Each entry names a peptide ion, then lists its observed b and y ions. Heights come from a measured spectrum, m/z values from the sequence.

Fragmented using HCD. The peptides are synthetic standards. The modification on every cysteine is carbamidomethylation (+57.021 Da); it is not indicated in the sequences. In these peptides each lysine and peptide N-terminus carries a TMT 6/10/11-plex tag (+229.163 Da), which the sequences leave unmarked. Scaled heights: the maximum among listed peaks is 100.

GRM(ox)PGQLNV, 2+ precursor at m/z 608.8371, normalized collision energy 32
118.086[2.9] y(1)
232.129[53.6] y(2)
287.192[7.2] b(1)
345.213[15.9] y(3)
372.705[27.5] b(5)(2+)
436.734[33.3] b(6)(2+)
443.293[21.7] b(2)
493.276[44.9] b(7)(2+)
550.298[100.0] b(8)(2+)
590.328[21.7] b(3)
627.346[56.5] y(6)
872.461[8.7] b(6)
985.545[5.8] b(7)

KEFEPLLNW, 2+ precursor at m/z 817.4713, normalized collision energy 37
205.097[7.0] y(1)
319.140[8.0] y(2)
496.794[63.0] b(4)(2+)
545.321[100.0] b(5)(2+)
587.428[9.0] b(1)
601.863[92.0] b(6)(2+)
642.361[4.0] y(5)
658.405[29.0] b(7)(2+)
715.426[26.0] b(8)(2+)
863.539[15.0] b(3)
992.582[51.0] b(4)
1089.635[14.0] b(5)
1202.719[25.0] b(6)
1315.803[10.0] b(7)
1429.846[5.0] b(8)

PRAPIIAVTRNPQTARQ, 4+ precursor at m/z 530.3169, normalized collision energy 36
147.076[53.2] y(1)
277.684[22.3] b(3)(2+)
326.211[11.7] b(4)(2+)
350.690[17.0] y(6)(2+)
374.215[6.4] y(3)
382.753[29.8] b(5)(2+)
435.617[33.0] b(10)(3+)
439.295[24.5] b(6)(2+)
473.631[39.4] b(11)(3+)
474.813[36.2] b(7)(2+)
475.262[10.6] y(4)
524.347[25.5] b(8)(2+)
536.286[16.0] y(9)(2+)
545.981[8.5] y(15)(3+)
548.668[13.8] b(13)(3+)
574.871[10.6] b(9)(2+)
582.351[26.6] b(14)(3+)
585.821[33.0] y(10)(2+)
603.321[13.8] y(5)
606.030[17.0] b(15)(3+)
621.339[100.0] y(11)(2+)
677.881[72.4] y(12)(2+)
700.374[34.0] y(6)
734.423[14.9] y(13)(2+)
782.950[27.7] y(14)(2+)
814.417[10.6] y(7)

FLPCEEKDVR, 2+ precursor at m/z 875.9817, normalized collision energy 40
175.119[27.0] y(1)
274.187[100.0] y(2)
377.239[95.0] b(1)
389.214[3.0] y(3)
490.323[29.0] b(2)
631.324[3.0] y(8)(2+)
687.866[1.0] y(9)(2+)
739.392[4.0] b(8)(2+)
746.472[8.0] y(4)
875.515[8.0] y(5)
1004.557[2.0] y(6)
1005.491[2.0] b(6)
1164.588[2.0] y(7)
1261.641[16.0] y(8)
1374.725[3.0] y(9)
1576.844[2.0] b(9)

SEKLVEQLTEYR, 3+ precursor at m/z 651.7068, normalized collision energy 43
175.119[60.0] y(1)
317.202[15.0] b(1)
338.182[100.0] y(2)
402.255[27.0] b(3)(2+)
446.245[20.0] b(2)
458.797[46.0] b(4)(2+)
467.225[6.0] y(3)
508.331[37.0] b(5)(2+)
568.273[9.0] y(4)
572.853[54.0] b(6)(2+)
636.882[52.0] b(7)(2+)
681.357[8.0] y(5)
693.424[9.0] b(8)(2+)
743.948[3.0] b(9)(2+)
754.438[4.0] y(10)(2+)
803.503[3.0] b(3)
808.469[2.0] b(10)(2+)
809.415[13.0] y(6)
818.959[2.0] y(11)(2+)
890.001[4.0] b(11)(2+)
916.587[4.0] b(4)
938.458[11.0] y(7)
1015.655[2.0] b(5)
1037.526[7.0] y(8)
1144.698[3.0] b(6)
1150.610[5.0] y(9)

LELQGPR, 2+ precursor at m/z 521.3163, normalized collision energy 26
175.119[29.0] y(1)
272.172[11.0] y(2)
329.193[13.0] y(3)
343.254[44.0] b(1)
457.252[15.0] y(4)
472.297[100.0] b(2)
570.336[85.0] y(5)
585.381[46.0] b(3)
699.378[58.0] y(6)
713.440[98.0] b(4)
770.461[72.0] b(5)
867.514[20.0] b(6)

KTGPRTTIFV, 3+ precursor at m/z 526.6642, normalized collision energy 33
118.086[34.0] y(1)
265.155[88.0] y(2)
294.218[18.0] b(1)(2+)
344.742[10.0] b(2)(2+)
373.252[10.0] b(3)(2+)
499.829[4.0] b(5)(2+)
600.877[42.0] b(7)(2+)
657.419[100.0] b(8)(2+)
730.953[46.0] b(9)(2+)
890.509[2.0] y(8)
991.557[4.0] y(9)

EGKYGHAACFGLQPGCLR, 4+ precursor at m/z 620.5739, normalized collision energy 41
175.119[17.0] y(1)
288.203[8.0] y(2)
301.658[10.0] y(5)(2+)
359.213[4.0] b(1)
377.550[67.0] b(6)(3+)
387.250[7.0] b(3)(2+)
401.229[32.0] b(7)(3+)
424.908[25.0] b(8)(3+)
468.781[10.0] b(4)(2+)
478.252[12.0] b(9)(3+)
497.292[99.0] b(5)(2+)
505.255[20.0] y(4)
546.282[3.0] b(11)(3+)
565.822[71.0] b(6)(2+)
601.340[45.0] b(7)(2+)
602.308[100.0] y(5)
636.859[38.0] b(8)(2+)
716.874[15.0] b(9)(2+)
730.366[14.0] y(6)
731.364[6.0] b(16)(3+)
790.408[5.0] b(10)(2+)
818.919[15.0] b(11)(2+)
843.451[6.0] y(7)
875.461[1.0] b(12)(2+)
900.472[11.0] y(8)
993.577[2.0] b(5)
1047.540[6.0] y(9)
1207.571[3.0] y(10)